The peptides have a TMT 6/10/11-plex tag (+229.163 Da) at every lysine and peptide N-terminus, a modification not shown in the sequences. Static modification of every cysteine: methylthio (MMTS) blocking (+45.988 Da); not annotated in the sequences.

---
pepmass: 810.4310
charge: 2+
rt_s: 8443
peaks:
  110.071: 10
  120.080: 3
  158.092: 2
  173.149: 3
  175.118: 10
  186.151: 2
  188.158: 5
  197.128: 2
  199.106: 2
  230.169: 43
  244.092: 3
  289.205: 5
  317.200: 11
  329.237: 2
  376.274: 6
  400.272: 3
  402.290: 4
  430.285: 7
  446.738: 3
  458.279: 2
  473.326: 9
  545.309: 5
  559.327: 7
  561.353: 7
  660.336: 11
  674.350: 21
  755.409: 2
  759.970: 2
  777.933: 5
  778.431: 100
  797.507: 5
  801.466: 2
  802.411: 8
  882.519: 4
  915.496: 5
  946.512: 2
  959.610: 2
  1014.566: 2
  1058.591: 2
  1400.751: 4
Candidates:
1. SLEDQLVM[Oxidation]VGQR (prob. 99%)
Mods: oxidation on M8
Chemical formula: C65[13C]4H119N18[15N]O23S
Mass error: -4.8 ppm
Share of listed intensity explained: 68%
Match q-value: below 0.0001
Residues the ladder does not order: M8-Q11
Fragment matches: 158.092 = y1-NH3; 175.118 = y1; 230.169 = cleaved tag; 289.205 = a1; 317.200 = b1; 402.290 = a2; 430.285 = b2; 559.327 = b3; 674.350 = b4; 778.431 = precursor-CH4SO++; 802.411 = b5; 915.496 = b6; 946.512 = y8; 1014.566 = b7

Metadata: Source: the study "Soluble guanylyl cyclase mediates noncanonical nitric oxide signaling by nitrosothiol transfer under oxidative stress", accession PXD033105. The study's record names Mus musculus and Rattus norvegicus. Cleaved with trypsin. MS instrument: Q Exactive HF.